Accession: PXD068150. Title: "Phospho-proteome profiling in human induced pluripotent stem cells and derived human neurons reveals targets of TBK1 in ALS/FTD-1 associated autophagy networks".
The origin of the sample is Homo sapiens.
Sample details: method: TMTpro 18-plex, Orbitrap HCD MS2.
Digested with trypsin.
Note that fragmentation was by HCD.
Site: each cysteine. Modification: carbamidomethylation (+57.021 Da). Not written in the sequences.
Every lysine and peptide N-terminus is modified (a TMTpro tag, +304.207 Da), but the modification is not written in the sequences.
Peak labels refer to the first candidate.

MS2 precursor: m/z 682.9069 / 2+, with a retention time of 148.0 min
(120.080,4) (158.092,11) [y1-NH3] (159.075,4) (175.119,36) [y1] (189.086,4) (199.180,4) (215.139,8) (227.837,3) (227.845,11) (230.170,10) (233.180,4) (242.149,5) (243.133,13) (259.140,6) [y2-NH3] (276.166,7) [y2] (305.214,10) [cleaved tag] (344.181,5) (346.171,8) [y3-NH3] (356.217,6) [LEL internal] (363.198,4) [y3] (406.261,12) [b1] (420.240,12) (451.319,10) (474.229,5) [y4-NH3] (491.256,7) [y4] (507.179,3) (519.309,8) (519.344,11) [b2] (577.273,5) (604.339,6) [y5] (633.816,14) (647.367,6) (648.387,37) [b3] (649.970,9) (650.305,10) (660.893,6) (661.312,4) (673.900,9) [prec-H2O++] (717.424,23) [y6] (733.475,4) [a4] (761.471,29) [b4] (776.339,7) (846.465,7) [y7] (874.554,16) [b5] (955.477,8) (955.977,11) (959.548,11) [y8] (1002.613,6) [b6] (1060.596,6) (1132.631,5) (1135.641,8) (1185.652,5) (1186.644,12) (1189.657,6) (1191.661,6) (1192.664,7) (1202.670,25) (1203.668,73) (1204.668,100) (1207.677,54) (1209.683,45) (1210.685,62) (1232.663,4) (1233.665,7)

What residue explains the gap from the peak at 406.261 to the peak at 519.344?
For a gap of 113.083, the match is leucine or isoleucine (L/I), with residue mass 113.084.

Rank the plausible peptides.
TLELLQSTR
Estimated confidence: confident